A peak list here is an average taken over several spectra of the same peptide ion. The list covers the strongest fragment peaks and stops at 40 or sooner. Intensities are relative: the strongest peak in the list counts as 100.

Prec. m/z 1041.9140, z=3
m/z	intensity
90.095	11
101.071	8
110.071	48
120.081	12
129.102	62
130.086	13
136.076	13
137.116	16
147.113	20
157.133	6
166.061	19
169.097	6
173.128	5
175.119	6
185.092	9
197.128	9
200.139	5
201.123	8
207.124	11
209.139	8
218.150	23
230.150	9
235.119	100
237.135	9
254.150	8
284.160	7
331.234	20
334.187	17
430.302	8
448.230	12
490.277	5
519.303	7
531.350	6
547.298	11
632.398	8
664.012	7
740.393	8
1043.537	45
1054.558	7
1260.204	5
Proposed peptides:
* TKPHVNVGTIGHVDHGK(carb)TTLTAAITTVLAK (50%)
* TK(carb)PHVNVGTIGHVDHGKTTLTAAITTVLAK (5%)
* something unlisted (45%)
The peaks do not settle the modification site.
Marked peaks (first sequence): 147.113 y1 +K, 218.150 y2 +A, 331.234 y3 +L, 430.302 y4 +V, 531.350 y5 +T, 632.398 y6 +T, 230.150 b2 +TK, 129.102 y1-H2O, 130.086 y1-NH3, 200.139 y2-H2O, 201.123 y2-NH3, 334.187 int PHV, 448.230 int PHVN, 547.298 int PHVNV, 110.071 imm H

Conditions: Sampled organism(s): Escherichia coli. Frag. method: HCD.